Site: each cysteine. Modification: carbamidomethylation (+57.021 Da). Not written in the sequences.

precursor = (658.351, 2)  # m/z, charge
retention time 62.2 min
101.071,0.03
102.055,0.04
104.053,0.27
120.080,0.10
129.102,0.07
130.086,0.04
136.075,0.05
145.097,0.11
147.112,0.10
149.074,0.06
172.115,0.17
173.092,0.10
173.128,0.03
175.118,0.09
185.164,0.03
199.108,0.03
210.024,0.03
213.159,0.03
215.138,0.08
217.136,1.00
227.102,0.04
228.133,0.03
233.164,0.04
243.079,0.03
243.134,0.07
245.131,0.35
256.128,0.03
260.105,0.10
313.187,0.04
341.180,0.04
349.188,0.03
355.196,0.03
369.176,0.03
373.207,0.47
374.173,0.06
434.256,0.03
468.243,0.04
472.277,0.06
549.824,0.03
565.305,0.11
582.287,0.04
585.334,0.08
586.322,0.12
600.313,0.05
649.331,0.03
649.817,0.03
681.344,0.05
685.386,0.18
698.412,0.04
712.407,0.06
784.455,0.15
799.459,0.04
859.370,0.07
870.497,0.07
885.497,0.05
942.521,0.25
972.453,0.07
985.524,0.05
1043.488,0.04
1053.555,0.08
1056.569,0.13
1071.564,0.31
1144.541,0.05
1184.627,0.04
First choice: MLEGTVVNVPEK 0.99
Modifications: none; Elemental formula: C57H98N14O19S; Cleavages seen: 9 of 11; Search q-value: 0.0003; Protein match: Clp ATPase C-terminal domain-containing protein (Mp_1g25800, A0AAF6AUA2); Protein positions: 414-425; Organism: Marchantia polymorpha; Precursor neutral mass: 1314.687 Da
Interpreted peaks:
m/z 217.14: a2
m/z 373.21: y3
m/z 245.13: b2
m/z 1071.56: y10
m/z 104.05: Imm-M
m/z 942.52: y9
m/z 685.39: y6
m/z 784.46: y7
m/z 586.32: y5
m/z 147.11: y1
m/z 215.14: internal LE-28
m/z 1053.56: y10-18
m/z 243.13: internal LE
m/z 129.10: y1-18
m/z 374.17: b3
m/z 472.28: y4
m/z 885.50: y8
m/z 227.10: internal PE
m/z 130.09: y1-17
m/z 313.19: internal VVN
m/z 102.06: Imm-E
m/z 355.20: y3-18
m/z 199.11: internal PE-28

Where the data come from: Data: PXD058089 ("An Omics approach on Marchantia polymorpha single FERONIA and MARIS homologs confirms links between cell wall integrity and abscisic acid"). Sample source (organism): Marchantia polymorpha. Sample conditions: run type: fraction series; material: thallus with rhizoids; pooled conditions: Tak-1, Tak-2, Mpfer-1, Mpmri-1; extract: strong cation exchange fractionation; fraction: SCX fraction 5. Proteins were subjected to digestion with trypsin. Spectra were recorded on Q Exactive Plus using HCD fragmentation.